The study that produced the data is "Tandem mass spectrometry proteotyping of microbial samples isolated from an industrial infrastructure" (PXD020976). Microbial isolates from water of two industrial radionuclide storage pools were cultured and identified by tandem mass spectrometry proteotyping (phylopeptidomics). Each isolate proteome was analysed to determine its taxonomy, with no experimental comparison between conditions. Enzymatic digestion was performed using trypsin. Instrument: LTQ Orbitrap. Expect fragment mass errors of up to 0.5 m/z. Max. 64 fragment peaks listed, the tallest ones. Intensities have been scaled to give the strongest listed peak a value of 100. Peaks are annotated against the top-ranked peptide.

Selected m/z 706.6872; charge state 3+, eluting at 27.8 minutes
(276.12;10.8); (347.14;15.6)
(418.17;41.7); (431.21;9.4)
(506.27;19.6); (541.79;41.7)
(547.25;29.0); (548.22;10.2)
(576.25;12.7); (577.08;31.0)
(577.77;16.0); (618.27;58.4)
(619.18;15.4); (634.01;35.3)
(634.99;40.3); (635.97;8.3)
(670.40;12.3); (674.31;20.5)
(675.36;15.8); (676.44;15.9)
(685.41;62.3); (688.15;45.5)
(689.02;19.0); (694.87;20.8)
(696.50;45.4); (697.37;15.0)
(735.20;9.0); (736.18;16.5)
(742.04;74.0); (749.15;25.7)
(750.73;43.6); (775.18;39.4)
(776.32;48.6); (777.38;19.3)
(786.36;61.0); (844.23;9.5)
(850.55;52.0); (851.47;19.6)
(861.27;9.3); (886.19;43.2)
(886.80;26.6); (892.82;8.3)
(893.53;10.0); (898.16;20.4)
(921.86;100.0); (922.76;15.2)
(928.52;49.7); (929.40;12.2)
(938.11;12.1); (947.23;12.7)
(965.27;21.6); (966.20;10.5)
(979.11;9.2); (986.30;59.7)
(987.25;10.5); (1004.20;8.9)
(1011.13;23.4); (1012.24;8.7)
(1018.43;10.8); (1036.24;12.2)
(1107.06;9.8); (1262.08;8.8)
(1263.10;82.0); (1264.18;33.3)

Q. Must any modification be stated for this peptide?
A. Negative.

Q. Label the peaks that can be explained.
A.
276.12: y2 +EK
347.14: y3 +A
418.17: y4 +A
547.25: y5 +E
618.27: y6 +A
749.15: y7 +M
850.55: y8 +T
965.27: y9 +D
1036.24: y10 +A
431.21: b4
688.15: b7 +SGL
506.27: b10(2+) +PII
541.79: b11(2+) +A
577.08: b12(2+) +A
634.99: b13(2+) +D
685.41: b14(2+) +T
750.73: b15(2+) +M
786.36: b16(2+) +A
886.19: b18(2+) +EA
921.86: b19(2+) +A
986.30: b20(2+) +E
676.44: b14-H2O(2+)
742.04: b15-H2O(2+)
548.22: y5 13C
619.18: y6 13C
689.02: b7 13C
851.47: y8 13C
966.20: y9 13C

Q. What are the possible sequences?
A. MLADSGLPIIAADTMAEAAEK
Est. probability: 99%
Lower-ranked matches: none